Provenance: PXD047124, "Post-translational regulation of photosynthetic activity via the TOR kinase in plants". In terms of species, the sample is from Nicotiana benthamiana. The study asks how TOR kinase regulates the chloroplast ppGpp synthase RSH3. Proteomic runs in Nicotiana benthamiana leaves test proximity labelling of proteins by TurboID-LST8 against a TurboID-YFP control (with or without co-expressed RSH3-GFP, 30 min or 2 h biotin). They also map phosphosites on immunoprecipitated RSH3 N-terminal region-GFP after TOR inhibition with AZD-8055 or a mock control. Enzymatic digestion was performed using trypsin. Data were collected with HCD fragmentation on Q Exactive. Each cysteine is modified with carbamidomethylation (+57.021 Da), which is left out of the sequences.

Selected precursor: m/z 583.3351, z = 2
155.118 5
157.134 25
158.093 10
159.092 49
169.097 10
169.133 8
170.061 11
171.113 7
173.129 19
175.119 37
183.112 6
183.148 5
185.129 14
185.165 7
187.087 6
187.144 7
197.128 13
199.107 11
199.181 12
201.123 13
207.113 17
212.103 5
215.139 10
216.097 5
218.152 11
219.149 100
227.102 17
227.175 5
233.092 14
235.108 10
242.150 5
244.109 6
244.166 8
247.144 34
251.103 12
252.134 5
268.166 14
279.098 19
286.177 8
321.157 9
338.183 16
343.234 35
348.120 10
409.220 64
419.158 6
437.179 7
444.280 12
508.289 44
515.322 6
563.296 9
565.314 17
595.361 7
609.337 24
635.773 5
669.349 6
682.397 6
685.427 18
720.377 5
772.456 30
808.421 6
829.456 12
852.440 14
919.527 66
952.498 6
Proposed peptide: FVFSGLATPVK [0.99]
Elemental formula: C57H88N12O14 | Bond coverage: 6 of 10 | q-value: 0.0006 | Cleavage: one end was not made by the enzyme | Residues whose order the peaks leave open: F1-V2, G5-L6, P9-K11
Matched peaks:
219.149: a2
919.527: y9
343.234: y3
247.144: b2
772.456: y8
685.427: y7
268.166: int(LAT-H2O)
444.280: y4
286.177: int(LAT)
515.322: y5
242.150: int(GLA)